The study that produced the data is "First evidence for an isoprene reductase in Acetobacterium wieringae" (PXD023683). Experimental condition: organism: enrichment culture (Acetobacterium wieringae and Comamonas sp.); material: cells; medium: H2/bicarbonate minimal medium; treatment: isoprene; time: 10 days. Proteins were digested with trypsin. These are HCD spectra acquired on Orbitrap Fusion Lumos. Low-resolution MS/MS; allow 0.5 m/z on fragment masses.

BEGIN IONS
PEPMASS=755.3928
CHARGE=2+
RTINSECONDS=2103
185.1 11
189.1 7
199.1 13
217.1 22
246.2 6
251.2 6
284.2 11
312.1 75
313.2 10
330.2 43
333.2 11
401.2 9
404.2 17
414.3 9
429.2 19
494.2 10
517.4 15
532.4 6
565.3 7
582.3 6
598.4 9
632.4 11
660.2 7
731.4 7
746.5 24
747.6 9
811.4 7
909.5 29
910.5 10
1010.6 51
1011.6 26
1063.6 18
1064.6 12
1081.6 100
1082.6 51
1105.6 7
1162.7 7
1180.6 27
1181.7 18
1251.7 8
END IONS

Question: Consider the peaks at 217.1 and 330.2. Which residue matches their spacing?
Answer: The residue mass of leucine or isoleucine (L/I) is 113.1, which matches the gap of 113.1.

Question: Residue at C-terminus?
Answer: The residue is lysine (K).

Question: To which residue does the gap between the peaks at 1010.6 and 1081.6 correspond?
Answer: Gap of 71.0 observed, consistent with residue mass 71.0 for alanine (A).

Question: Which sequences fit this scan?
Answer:
1. DTLVATYNDIASVK [very strong, 99%]

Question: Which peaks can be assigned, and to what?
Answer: {"189.1": "a2", "199.1": "b2-H2O", "217.1": "b2", "246.2": "y2", "312.1": "b3-H2O", "330.2": "b3", "333.2": "y3", "401.2": "a4", "404.2": "y4", "429.2": "b4", "517.4": "y5", "532.4": "y10-H2O 2+", "632.4": "y6", "909.5": "y8", "910.5": "y8 isotope", "1010.6": "y9", "1011.6": "y9 isotope", "1063.6": "y10-H2O", "1081.6": "y10", "1082.6": "y10 isotope", "1162.7": "y11-H2O", "1180.6": "y11", "1181.7": "y11 isotope"}

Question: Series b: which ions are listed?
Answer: b2, b3 and b4.

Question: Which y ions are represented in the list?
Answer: y2, y3, y4, y5, y6, y8, y9, y10 and y11.

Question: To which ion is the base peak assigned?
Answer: m/z 1081.6 is due to y10, that is, the last 10 residues (ATYNDIASVK), charge 1+.